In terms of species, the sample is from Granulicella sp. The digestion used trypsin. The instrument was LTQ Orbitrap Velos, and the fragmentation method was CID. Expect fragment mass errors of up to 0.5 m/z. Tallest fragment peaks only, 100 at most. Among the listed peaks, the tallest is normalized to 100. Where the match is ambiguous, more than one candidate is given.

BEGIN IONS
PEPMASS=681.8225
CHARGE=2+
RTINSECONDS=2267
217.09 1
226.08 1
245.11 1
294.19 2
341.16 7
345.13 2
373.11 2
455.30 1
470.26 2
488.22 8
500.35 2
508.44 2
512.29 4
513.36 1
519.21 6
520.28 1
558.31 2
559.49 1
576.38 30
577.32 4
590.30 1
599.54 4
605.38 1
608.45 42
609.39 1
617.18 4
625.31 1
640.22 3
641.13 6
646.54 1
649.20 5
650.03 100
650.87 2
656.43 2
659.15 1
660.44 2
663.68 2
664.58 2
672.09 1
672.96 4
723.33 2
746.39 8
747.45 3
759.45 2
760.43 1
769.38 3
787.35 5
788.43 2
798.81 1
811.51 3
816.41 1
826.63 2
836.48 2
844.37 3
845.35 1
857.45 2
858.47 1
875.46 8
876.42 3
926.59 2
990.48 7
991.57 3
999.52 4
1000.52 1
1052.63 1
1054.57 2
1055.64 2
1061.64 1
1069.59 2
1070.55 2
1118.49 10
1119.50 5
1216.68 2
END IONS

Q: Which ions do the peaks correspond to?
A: 519.21 -> y4, 576.38 -> y5 +G, 746.39 -> y7 +GL, 875.46 -> y8 +E, 990.48 -> y9 +D, 1118.49 -> y11 +GA, 608.45 -> y12++ +P, 373.11 -> b4, 488.22 -> b5 +D, 617.18 -> b6 +E, 787.35 -> b8 +GL, 844.37 -> b9 +G, 1069.59 -> b11 +PQ, 769.38 -> b8-H2O, 672.96 -> prec-H2O++, 520.28 -> y4 iso1, 577.32 -> y5 iso1, 747.45 -> y7 iso1, 788.43 -> b8 iso1, 845.35 -> b9 iso1, 876.42 -> y8 iso1, 991.57 -> y9 iso1, 1070.55 -> b11 iso1, 1119.50 -> y11 iso1

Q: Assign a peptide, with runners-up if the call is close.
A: FPGADEGLGPQM(+15.99)K
Match probability: 0.99